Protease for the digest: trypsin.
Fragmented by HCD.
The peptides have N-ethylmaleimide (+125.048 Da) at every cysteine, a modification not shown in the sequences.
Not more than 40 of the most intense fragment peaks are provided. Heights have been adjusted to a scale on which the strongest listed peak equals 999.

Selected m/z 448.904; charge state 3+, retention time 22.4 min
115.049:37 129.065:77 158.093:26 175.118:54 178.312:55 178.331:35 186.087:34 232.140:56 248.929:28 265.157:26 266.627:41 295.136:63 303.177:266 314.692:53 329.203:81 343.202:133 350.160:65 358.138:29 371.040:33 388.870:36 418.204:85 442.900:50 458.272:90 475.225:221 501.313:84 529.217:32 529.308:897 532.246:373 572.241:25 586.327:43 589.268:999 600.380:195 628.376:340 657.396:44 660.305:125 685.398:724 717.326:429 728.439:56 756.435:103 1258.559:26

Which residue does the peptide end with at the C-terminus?
R, that is, arginine.

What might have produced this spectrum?
1. RTSLAVGAGGGDAGR | 99%

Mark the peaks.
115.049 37 int. GG
129.065 77 int. GA
158.093 26 y1-17
175.118 54 y1
178.312 55 ?
178.331 35 ?
186.087 34 int. GAG
232.140 56 y2
248.929 28 ?
265.157 26 b5^2
266.627 41 y6^2
295.136 63 y7^2
303.177 266 y3
314.692 53 b6^2
329.203 81 ?
343.202 133 b7^2
350.160 65 y9-18^2
358.138 29 ?
371.040 33 ?
388.870 36 ?
418.204 85 y4
442.900 50 prec-18^3
458.272 90 b4
475.225 221 y5
501.313 84 a5
529.217 32 ?
529.308 897 b5
532.246 373 y6
572.241 25 y7-17
586.327 43 ?
589.268 999 y7
600.380 195 a6
628.376 340 b6
657.396 44 ?
660.305 125 y8
685.398 724 b7
717.326 429 y9
728.439 56 a8
756.435 103 b8
1258.559 26 ?

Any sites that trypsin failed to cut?
Missed sites: 1, after R1.

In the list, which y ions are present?
y1, y2, y3, y4, y5, y6, y7, y8 and y9.

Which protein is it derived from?
Vacuolar amino acid transporter 4 (Rt10032_c20g6287, A0A511KPH2, Rhodotorula toruloides), residues 664 to 678 (not unique: other genes encoding it, 2).

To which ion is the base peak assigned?
What appears at m/z 589.268 is y7, namely the last 7 residues (GGGDAGR), charge 1+.